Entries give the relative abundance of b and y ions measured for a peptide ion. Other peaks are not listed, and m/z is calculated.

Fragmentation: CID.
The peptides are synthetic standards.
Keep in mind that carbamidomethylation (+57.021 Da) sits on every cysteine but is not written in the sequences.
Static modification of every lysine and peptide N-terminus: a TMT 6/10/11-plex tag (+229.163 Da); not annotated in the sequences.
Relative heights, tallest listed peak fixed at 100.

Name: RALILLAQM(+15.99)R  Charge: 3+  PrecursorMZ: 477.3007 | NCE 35
<pre>
342.242 (33) <b4²⁺>
398.784 (100) <b5²⁺>
450.213 (67) <y3>
490.845 (67) <b7²⁺>
521.250 (67) <y4>
554.874 (67) <b8²⁺>
570.393 (33) <b3>
628.392 (33) <b9²⁺>
634.334 (67) <y5>
</pre>

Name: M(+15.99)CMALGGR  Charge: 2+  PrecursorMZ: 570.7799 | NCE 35
<pre>
175.119 (22) <y1>
201.627 (3) <y4²⁺>
232.140 (4) <y2>
237.145 (3) <y5²⁺>
289.162 (21) <y3>
377.206 (50) <b1>
382.681 (7) <y7²⁺>
402.246 (25) <y4>
473.283 (70) <y5>
537.236 (62) <b2>
604.324 (50) <y6>
668.277 (34) <b3>
739.314 (78) <b4>
764.354 (78) <y7>
852.398 (100) <b5>
909.419 (32) <b6>
966.441 (61) <b7>
</pre>

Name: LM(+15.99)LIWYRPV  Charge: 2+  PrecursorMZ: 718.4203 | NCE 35
<pre>
215.139 (6) <y2>
343.254 (21) <b1>
371.240 (6) <y3>
490.290 (11) <b2>
534.303 (12) <y4>
603.374 (26) <b3>
611.354 (100) <b7²⁺>
659.881 (15) <b8²⁺>
720.383 (5) <y5>
833.467 (20) <y6>
902.537 (18) <b5>
946.551 (18) <y7>
1065.600 (11) <b6>
1093.586 (15) <y8>
1221.702 (2) <b7>
</pre>

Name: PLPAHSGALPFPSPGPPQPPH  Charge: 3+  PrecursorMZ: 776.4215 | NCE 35
<pre>
253.130 (1) <y2>
336.677 (1) <y6²⁺>
350.182 (10) <y3>
373.232 (8) <b5²⁺>
413.714 (6) <y8²⁺>
416.748 (8) <b6²⁺>
440.307 (4) <b2>
445.258 (20) <b7²⁺>
457.230 (2) <y9²⁺>
480.777 (87) <b8²⁺>
505.756 (11) <y10²⁺>
537.360 (100) <b3>
575.294 (1) <y5>
579.291 (2) <y11²⁺>
585.845 (9) <b10²⁺>
608.397 (11) <b4>
627.817 (30) <y12²⁺>
659.379 (26) <b11²⁺>
672.346 (6) <y6>
684.359 (10) <y13²⁺>
707.906 (2) <b12²⁺>
719.878 (2) <y14²⁺>
729.368 (3) <y7>
745.456 (9) <b5>
748.388 (2) <y15²⁺>
751.422 (12) <b13²⁺>
791.904 (1) <y16²⁺>
826.421 (17) <y8>
828.459 (6) <b15²⁺>
832.488 (1) <b6>
860.434 (1) <y17²⁺>
876.985 (1) <b16²⁺>
889.509 (1) <b7>
913.453 (3) <y9>
925.512 (1) <b17²⁺>
960.546 (6) <b8>
989.541 (32) <b18²⁺>
1010.505 (40) <y10>
1038.067 (4) <b19²⁺>
1073.630 (36) <b9>
1086.594 (8) <b20²⁺>
1157.574 (5) <y11>
1254.627 (71) <y12>
1317.752 (5) <b11>
1367.711 (3) <y13>
1501.836 (1) <b13>
</pre>

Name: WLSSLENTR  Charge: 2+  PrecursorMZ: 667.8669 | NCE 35
<pre>
276.167 (4) <y2>
390.210 (48) <y3>
416.250 (63) <b1>
519.252 (8) <y4>
529.334 (48) <b2>
616.366 (26) <b3>
632.336 (10) <y5>
703.398 (26) <b4>
719.368 (21) <y6>
806.400 (74) <y7>
816.482 (35) <b5>
919.484 (100) <y8>
945.524 (86) <b6>
1059.567 (24) <b7>
1160.615 (17) <b8>
</pre>

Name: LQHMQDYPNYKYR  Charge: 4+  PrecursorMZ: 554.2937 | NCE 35
<pre>
175.119 (1) <y1>
304.690 (21) <b3²⁺>
338.182 (1) <y2>
343.254 (6) <b1>
348.224 (1) <y3²⁺>
357.205 (2) <y6³⁺>
370.210 (7) <b4²⁺>
429.755 (2) <y4²⁺>
434.239 (14) <b5²⁺>
449.901 (2) <y8³⁺>
471.313 (41) <b2>
486.777 (8) <y5²⁺>
491.753 (36) <b6²⁺>
492.588 (7) <y9³⁺>
535.303 (31) <y6²⁺>
536.268 (17) <y10³⁺>
573.284 (6) <b7²⁺>
581.954 (8) <y11³⁺>
608.372 (51) <b3>
616.835 (56) <y7²⁺>
624.640 (1) <y12³⁺>
626.331 (7) <b11³⁺>
674.348 (71) <y8²⁺>
678.832 (3) <b9²⁺>
680.685 (6) <b12³⁺>
695.440 (2) <y3>
738.378 (100) <y9²⁺>
739.412 (18) <b4>
803.898 (45) <y10²⁺>
872.427 (2) <y11²⁺>
982.498 (1) <b6>
1069.599 (2) <y6>
</pre>

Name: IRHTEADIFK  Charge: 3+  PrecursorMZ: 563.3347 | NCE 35
<pre>
318.718 (2) <y3²⁺>
343.254 (1) <b1>
369.235 (1) <b4²⁺>
376.276 (15) <y1>
411.750 (2) <y5²⁺>
433.756 (15) <b5²⁺>
469.274 (6) <b6²⁺>
499.355 (4) <b2>
523.344 (31) <y2>
526.795 (100) <y7²⁺>
583.330 (18) <b8²⁺>
595.324 (3) <y8²⁺>
636.428 (47) <y3>
656.864 (7) <b9²⁺>
673.375 (1) <y9²⁺>
751.455 (7) <y4>
822.492 (8) <y5>
951.535 (2) <y6>
1052.583 (4) <y7>
</pre>

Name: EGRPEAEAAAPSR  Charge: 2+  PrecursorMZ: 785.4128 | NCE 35
<pre>
359.213 (9) <b1>
416.234 (2) <b2>
430.241 (2) <y4>
499.759 (3) <b7²⁺>
501.278 (3) <y5>
570.796 (5) <b9²⁺>
572.315 (42) <y6>
606.315 (100) <b10²⁺>
654.841 (2) <b11²⁺>
669.388 (1) <b4>
698.357 (6) <b12²⁺>
701.358 (2) <y7>
772.395 (17) <y8>
798.431 (12) <b5>
869.468 (2) <b6>
998.490 (53) <y10>
1069.548 (2) <b8>
1140.585 (4) <b9>
1211.613 (17) <y12>
1395.707 (5) <b12>
</pre>

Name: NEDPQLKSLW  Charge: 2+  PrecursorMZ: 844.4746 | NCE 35
<pre>
344.213 (4) <b1>
473.256 (10) <b2>
588.283 (100) <b3>
642.372 (28) <b7²⁺>
672.872 (2) <y9²⁺>
685.888 (24) <b8²⁺>
742.430 (25) <b9²⁺>
762.471 (7) <y4>
813.394 (8) <b5>
875.555 (6) <y5>
926.478 (4) <b6>
1100.667 (98) <y7>
1215.693 (8) <y8>
1344.736 (3) <y9>
</pre>

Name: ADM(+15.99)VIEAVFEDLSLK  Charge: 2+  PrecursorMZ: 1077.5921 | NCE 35
<pre>
376.276 (40) <y1>
416.234 (55) <b2>
489.360 (23) <y2>
563.270 (8) <b3>
576.392 (32) <y3>
662.338 (20) <b4>
689.476 (100) <y4>
690.385 (24) <y10²⁺>
746.927 (7) <y11²⁺>
775.422 (32) <b5>
804.503 (30) <y5>
869.979 (2) <y13²⁺>
904.465 (31) <b6>
933.545 (26) <y6>
975.502 (46) <b7>
1080.614 (12) <y7>
1179.682 (34) <y8>
1221.639 (12) <b9>
1250.719 (46) <y9>
1350.681 (15) <b10>
1379.762 (39) <y10>
1465.708 (54) <b11>
1492.846 (36) <y11>
1578.792 (14) <b12>
1591.914 (11) <y12>
1665.824 (9) <b13>
1738.950 (23) <y13>
1778.908 (5) <b14>
1853.977 (3) <y14>
</pre>